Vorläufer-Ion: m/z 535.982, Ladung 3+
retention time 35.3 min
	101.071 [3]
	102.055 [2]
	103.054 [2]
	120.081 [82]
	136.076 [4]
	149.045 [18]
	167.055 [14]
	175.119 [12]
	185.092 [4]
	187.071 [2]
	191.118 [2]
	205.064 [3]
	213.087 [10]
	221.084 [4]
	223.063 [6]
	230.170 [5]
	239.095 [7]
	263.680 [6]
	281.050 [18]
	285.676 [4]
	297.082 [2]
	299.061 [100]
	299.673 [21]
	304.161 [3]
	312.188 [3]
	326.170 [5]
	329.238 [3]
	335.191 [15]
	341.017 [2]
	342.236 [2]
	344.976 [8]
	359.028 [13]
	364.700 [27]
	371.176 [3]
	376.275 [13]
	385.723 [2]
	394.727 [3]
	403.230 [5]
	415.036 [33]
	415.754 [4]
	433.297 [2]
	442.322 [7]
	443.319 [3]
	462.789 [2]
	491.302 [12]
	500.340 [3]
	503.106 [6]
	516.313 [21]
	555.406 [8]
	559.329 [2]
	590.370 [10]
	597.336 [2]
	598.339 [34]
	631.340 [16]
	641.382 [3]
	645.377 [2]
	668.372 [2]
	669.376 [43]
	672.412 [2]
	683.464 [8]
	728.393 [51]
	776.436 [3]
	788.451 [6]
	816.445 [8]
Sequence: (+229.16)-VLLQM(+15.99)GEVDK(+229.16)
Est. probability: 90%
Modified residues: a TMT 6/10/11-plex tag on the N-terminus, oxidation on M5 and a TMT 6/10/11-plex tag on K10 | Formula: C65[13C]8H126N14[15N]2O21S | Monoisotopic mass: 1604.9213 Da | Protein: Tetratricopeptide repeat protein (DQK91_19610, A0A6P1ZFD9) | Organism: Oceanidesulfovibrio marinus | Neutral mass: 1604.924 Da | Stretches of unproven order: G6-E7
What each peak is: 376.275 y1 | 491.302 y2 | 590.370 y3 | 776.436 y5 | 329.238 b1 | 442.322 b2 | 555.406 b3 | 683.464 b4 | 101.071 imm. Q | 102.055 imm. E | 230.170 intact tag

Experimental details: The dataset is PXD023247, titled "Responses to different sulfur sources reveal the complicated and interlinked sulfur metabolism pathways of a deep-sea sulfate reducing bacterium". The biological material was derived from Oceanidesulfovibrio marinus. Sample conditions: run type: fraction series; strain: CS1; material: cells. The proteins underwent trypsin digestion. The spectra come from Q Exactive Plus, and fragmentation was by HCD.